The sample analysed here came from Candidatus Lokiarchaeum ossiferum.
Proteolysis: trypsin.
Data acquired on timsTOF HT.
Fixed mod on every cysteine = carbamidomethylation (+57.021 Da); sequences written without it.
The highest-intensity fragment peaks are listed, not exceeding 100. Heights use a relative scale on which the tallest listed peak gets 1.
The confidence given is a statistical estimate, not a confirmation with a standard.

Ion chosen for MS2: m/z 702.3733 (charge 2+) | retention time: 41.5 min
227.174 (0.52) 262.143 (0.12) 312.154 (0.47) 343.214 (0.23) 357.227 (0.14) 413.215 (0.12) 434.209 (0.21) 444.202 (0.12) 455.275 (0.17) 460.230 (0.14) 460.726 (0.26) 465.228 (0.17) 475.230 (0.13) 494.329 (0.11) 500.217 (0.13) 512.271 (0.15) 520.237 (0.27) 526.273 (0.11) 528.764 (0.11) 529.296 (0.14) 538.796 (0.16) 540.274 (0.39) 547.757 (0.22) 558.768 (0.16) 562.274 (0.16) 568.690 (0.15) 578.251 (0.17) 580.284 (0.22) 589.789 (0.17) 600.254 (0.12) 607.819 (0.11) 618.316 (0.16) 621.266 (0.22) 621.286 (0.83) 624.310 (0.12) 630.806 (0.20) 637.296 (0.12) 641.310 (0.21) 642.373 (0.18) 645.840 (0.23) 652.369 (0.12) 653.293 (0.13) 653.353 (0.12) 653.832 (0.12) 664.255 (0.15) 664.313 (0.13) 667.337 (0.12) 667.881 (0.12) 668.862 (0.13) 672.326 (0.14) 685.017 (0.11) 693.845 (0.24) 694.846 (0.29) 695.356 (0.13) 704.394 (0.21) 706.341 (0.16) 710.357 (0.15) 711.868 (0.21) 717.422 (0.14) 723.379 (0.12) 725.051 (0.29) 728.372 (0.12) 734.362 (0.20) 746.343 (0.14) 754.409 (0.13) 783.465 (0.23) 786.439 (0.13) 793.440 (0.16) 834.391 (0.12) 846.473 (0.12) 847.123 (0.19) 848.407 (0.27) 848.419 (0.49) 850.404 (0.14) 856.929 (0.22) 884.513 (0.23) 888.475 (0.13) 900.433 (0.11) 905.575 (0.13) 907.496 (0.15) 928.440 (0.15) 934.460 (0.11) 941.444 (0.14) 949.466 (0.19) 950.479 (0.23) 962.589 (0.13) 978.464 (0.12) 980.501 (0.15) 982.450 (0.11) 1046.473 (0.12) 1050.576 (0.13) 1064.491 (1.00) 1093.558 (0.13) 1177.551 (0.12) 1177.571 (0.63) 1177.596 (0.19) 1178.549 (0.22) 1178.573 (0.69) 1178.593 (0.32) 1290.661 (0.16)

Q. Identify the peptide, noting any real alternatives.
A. ILLDTNLTSEER, probability 99%

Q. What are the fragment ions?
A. 520.24 [y4]; 621.29 [y5]; 734.36 [y6]; 848.41 [y7]; 949.47 [y8]; 475.23 [y8++]; 1064.49 [y9]; 1177.57 [y10]; 1290.66 [y11]; 645.84 [y11++]; 227.17 [b2]; 783.47 [b7]; 884.51 [b8]; 1046.47 [y9-H2O]; 580.28 [y10-H2O++]; 652.37 [b6-H2O]; 653.35 [b6-NH3]; 1178.57 [y10 13C]

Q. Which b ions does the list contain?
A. b2, b7 and b8.

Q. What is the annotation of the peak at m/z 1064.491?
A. Peak m/z 1064.491 -> y9: the last 9 residues (DTNLTSEER), charge 1+.

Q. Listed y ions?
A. y4, y5, y6, y7, y8, y9, y10 and y11.